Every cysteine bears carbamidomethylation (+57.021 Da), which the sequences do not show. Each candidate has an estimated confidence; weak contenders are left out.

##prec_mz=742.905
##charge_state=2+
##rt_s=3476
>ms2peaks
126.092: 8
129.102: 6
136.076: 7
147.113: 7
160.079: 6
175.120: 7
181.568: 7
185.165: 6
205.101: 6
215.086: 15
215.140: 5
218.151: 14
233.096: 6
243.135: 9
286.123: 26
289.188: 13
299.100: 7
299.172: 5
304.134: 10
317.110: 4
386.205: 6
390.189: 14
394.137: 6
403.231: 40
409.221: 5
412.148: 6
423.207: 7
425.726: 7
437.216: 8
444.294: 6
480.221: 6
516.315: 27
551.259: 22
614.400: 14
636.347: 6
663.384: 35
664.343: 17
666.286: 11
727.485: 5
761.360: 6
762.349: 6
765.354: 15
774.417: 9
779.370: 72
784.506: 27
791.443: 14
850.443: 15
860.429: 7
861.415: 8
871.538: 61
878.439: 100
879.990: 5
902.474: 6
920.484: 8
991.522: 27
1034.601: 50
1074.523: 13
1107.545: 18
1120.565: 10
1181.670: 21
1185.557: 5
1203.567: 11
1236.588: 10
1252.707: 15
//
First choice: MTAFYSGIK[Acetyl]VK[Acetyl]R, 0.90
PTMs: acetylation on K9 and acetylation on K11
Molecular formula: C68H109N17O18S
Theoretical neutral mass: 1483.7857 Da
Intensity explained: 30%
Protein match: Eukaryotic translation initiation factor 3 subunit C (NIP1, P32497)
Protein positions: 633-644
Taxon: Saccharomyces cerevisiae
Order not shown by the fragments: M1-T2, V10-K11
Ion assignments: 126.092 -> immonium K(ac)-NH3, 136.076 -> immonium Y, 175.120 -> y1, 205.101 -> a2, 215.086 -> b2-H2O, 233.096 -> b2, 286.123 -> b3-H2O, 304.134 -> b3, 444.294 -> y3, 614.400 -> y4, 727.485 -> y5, 784.506 -> y6, 871.538 -> y7, 1034.601 -> y8, 1181.670 -> y9, 1252.707 -> y10

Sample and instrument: Sample: Saccharomyces cerevisiae. Experimental condition: material: cells; medium: medium lacking leucine and uracil. Digest: trypsin. Instrument used: Orbitrap Eclipse. Fragmentation used: HCD.